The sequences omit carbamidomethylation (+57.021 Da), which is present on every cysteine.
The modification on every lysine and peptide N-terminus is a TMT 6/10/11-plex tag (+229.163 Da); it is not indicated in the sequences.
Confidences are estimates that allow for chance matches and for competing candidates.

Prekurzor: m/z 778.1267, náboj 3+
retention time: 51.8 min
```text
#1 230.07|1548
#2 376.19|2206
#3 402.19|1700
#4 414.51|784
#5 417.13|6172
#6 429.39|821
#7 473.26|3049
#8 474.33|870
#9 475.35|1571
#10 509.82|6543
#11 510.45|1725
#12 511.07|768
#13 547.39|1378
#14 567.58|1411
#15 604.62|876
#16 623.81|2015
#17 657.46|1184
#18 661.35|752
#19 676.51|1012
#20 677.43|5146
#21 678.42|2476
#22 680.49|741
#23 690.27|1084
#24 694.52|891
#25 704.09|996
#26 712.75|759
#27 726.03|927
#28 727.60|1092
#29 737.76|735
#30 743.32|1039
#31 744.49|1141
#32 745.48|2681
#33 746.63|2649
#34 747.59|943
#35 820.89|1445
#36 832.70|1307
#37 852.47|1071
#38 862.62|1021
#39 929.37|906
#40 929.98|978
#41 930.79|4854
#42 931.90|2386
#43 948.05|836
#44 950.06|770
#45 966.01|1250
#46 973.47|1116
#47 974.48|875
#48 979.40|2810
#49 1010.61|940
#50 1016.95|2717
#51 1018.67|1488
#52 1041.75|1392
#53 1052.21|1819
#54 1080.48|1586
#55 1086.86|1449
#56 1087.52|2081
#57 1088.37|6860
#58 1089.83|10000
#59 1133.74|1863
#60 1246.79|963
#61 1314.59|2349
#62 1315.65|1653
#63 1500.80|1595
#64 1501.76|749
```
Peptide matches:
* ATAPSSTQILDADKVK [0.99]
Theoretical neutral mass: 2331.3618 Da
Mass error: -1.5 ppm
Bonds covered: 11 of 15
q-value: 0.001
Neutral mass: 2331.358 Da
Order taken from the database: P4-S5, S6-Q8, A12-D13
Fragment assignments:
y1 376.19
b2 402.19
y3²⁺ 417.13
b3 473.26
b3 iso1 474.33
y2 475.35
y5²⁺ 509.82
y6²⁺ 567.58
b5 657.46
y8²⁺ 680.49
y9²⁺ or b6 744.49
y3 832.70
y13²⁺ 930.79
y14²⁺ 966.01
b8 973.47
b8 iso1 974.48
b15²⁺ 979.40
y15²⁺ 1016.95
y5 1018.67
y6 1133.74
y7 1246.79
b11 1314.59
b11 iso1 1315.65
b13 1500.80
b13 iso1 1501.76

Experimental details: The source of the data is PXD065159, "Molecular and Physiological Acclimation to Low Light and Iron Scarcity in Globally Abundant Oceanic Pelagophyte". Biological source: Pelagomonas calceolata. Experimental condition: strain: CCMP1756; material: cells; medium: Aquil synthetic seawater; mixed conditions: iron replete, deplete and resupply at high and low light, day and night, plus pooled reference; fraction: 10. Digestion protease: trypsin. Fragmentation by CID; spectra measured on LTQ Orbitrap Velos. Fragment tolerance: 0.5 m/z.